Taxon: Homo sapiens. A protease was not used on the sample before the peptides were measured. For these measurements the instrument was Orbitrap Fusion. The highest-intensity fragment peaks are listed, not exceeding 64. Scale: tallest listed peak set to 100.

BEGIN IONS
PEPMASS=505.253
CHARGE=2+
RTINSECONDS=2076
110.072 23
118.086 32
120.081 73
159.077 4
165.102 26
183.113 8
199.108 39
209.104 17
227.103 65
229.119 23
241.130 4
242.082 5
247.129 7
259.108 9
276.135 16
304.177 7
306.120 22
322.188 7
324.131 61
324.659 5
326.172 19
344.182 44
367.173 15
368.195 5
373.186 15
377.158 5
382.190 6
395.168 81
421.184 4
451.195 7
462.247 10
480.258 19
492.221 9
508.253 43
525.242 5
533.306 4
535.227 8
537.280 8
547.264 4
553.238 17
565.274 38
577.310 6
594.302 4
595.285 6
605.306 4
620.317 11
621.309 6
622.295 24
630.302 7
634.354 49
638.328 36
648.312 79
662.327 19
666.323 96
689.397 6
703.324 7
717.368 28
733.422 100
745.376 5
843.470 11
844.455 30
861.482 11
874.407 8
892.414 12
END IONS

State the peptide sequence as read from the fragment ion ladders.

Taking the precursor at m/z 505.253 with its charge of 2+, we get a neutral mass of 1008.491 Da.

y-ion series, C-terminus onward, starting at 19.018 (water plus a proton):
y1 118.086: +99.068 = V
y2 247.129: +129.043 = E
y3 344.182: +97.053 = P
Last y -> MH+ (whole peptide): 665.32 = a gap of unknown composition

b series (read from the N-terminus; start 1.007, a proton):
b ion 324.131: +323.124 = a gap that fits H + W (order open)
b ion 395.168: +71.037 = A
b ion 508.253: +113.085 = L/I
b ion 565.274: +57.021 = G
b ion 666.323: +101.049 = T
b ion 892.414: +226.091 = a gap that fits E + P (order open)
Taking water and the last b ion from MH+ leaves 99.07 = V

These steps get as far as <323.124>ALGTPEV, leaving the gaps open. Any L could be I.

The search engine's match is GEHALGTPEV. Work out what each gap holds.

323.124: GEH, 323.123 by calculation
The whole peptide comes to 1008.488 Da, against 1008.491 measured.

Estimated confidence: 0.99
Peak labels: 110.07 is Imm-H | 118.09 is y1 | 159.08 is a2 | 199.11 is TP internal | 209.10 is HA internal | 227.10 is PE internal | 229.12 is y2-H2O | 247.13 is y2 | 306.12 is b3-H2O | 322.19 is HAL internal | 324.13 is b3 | 324.66 is b7-H2O^2+ | 326.17 is y3-H2O | 344.18 is y3 | 367.17 is a4 | 373.19 is b8-H2O^2+ | 377.16 is b4-H2O | 382.19 is b8^2+ | 395.17 is b4 | 480.26 is a5 | 508.25 is b5 | 537.28 is a6 | 547.26 is b6-H2O | 565.27 is b6 | 638.33 is a7 | 648.31 is b7-H2O | 666.32 is b7 | 874.41 is b9-H2O | 892.41 is b9